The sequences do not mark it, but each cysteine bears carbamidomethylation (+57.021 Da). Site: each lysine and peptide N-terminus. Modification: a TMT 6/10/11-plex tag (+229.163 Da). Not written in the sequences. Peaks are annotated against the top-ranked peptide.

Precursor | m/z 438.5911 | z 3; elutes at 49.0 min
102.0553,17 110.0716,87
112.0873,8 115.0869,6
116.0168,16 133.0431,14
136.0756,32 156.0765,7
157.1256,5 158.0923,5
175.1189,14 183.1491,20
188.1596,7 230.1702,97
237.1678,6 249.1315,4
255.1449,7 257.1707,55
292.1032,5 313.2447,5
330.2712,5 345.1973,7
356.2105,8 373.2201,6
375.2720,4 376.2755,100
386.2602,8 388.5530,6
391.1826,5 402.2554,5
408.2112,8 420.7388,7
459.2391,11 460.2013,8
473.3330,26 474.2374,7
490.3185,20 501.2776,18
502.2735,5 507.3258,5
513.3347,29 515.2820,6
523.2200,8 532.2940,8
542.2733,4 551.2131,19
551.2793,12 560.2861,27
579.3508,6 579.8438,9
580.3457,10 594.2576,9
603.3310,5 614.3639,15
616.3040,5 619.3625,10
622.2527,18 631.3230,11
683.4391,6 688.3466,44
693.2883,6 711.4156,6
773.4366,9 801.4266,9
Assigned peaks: y1+ +K at 376.2755, y2+ +H at 513.3347, y2++ at 257.1707, y4+ +GL at 683.4391, b1+ +D at 345.1973, b2+ +N at 459.2391, b3+ +T at 560.2861, b4+ +A at 631.3230, b5+ +G at 688.3466, b6+ +L at 801.4266, b3-H2O+ at 542.2733, a3+ at 532.2940, a4+ at 603.3310, a6+ at 773.4366, Imm-H at 110.0716, intact tag at 230.1702
Sequence: DNTAGLHK, probability 0.99
PTMs: only the fixed ones; Elemental formula: C51[13C]8H98N14[15N]2O17; Calculated mass: 1312.7505 Da; Organism: Canis lupus; Stretches of unproven order: none

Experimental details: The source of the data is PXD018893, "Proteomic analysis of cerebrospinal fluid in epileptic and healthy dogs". Sample: Canis lupus familiaris. Experimental condition: material: cerebrospinal fluid. Digest: trypsin. The experiment used Q Exactive Plus as its mass spectrometer.